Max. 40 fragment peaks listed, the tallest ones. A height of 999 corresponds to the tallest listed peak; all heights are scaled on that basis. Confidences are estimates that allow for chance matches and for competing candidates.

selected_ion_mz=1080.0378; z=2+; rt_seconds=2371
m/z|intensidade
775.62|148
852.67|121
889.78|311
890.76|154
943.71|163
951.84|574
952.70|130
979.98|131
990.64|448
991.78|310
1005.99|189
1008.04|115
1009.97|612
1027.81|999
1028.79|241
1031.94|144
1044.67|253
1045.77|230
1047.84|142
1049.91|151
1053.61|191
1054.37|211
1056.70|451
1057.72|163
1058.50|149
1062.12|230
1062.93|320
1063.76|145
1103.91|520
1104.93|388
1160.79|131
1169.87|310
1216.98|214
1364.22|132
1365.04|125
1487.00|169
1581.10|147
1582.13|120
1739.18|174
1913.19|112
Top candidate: (cam)-VTYGTGC(cam)FILTNTGEEIVK
Confidence: 65%
Alternatives: none close
Measured neutral mass: 2158.061 Da
Assignments: 775.62 (y7); 889.78 (y8); 990.64 (y9); 1103.91 (y10); 1216.98 (y11); 1581.10 (y14); 1739.18 (y16); 951.84 (y17^2); 943.71 (b8); 1056.70 (b9); 1169.87 (b10); 890.76 (y8 isotope); 991.78 (y9 isotope); 1057.72 (b9 isotope); 1104.93 (y10 isotope); 1582.13 (y14 isotope)

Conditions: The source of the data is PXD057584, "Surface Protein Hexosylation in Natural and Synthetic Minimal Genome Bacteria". Species in the dataset: Mycoplasmoides genitalium G37 and Mycoplasma mycoides subsp. capri str. GM12. Sample details: strain: JCVI-Syn3A; material: membrane-enriched cell fraction; genotype: synthetic minimal genome; medium: SP4 medium with 3 mg/mL maltose; time: stationary phase; extract: trypsin/Lys-C digest, C18 cleanup. The peptides result from digestion with trypsin. Data acquired on LTQ Orbitrap Velos Pro. Fragments were measured at unit resolution, so match them within 0.5 m/z.